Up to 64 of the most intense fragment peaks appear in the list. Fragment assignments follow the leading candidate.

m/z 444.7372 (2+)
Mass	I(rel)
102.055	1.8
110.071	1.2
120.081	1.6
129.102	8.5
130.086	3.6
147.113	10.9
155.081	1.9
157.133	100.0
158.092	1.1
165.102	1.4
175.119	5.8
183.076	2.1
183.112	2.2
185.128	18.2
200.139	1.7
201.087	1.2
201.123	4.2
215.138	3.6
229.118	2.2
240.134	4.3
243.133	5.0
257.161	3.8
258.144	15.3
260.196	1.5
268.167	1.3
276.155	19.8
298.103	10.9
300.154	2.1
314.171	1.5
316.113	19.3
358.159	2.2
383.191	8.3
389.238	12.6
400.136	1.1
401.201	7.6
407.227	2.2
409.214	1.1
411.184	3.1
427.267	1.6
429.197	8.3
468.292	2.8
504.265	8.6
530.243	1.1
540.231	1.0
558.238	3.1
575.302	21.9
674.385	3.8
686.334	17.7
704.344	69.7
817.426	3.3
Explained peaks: 102.055 Imm-E | 129.102 y1-H2O | 130.086 y1-NH3 | 147.113 y1 | 157.133 a2 | 183.076 internal EA-H2O | 185.128 b2 | 201.087 internal EA | 201.123 internal DI-CO | 215.138 internal IE-CO | 229.118 internal DI | 243.133 internal IE | 258.144 y2-H2O | 276.155 y2 | 298.103 internal EAD-H2O | 300.154 internal ADI | 314.171 b3 | 316.113 internal EAD | 358.159 internal DIE | 389.238 y3 | 409.214 y7^2+ | 429.197 internal IEAD | 504.265 y4 | 575.302 y5 | 686.334 y6-H2O | 704.344 y6 | 817.426 y7
Possible identities:
  AIEADIEK (0.99)
Modifications: none; Molecular formula: C38H65N9O15; Matched intensity: 86%; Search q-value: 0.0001; Precursor neutral mass: 887.460 Da

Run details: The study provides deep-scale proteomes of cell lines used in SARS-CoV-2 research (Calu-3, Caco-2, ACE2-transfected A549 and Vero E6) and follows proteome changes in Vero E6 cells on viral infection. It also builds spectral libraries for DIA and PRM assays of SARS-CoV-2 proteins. Cleaved with trypsin. Instrument: Orbitrap Fusion Lumos.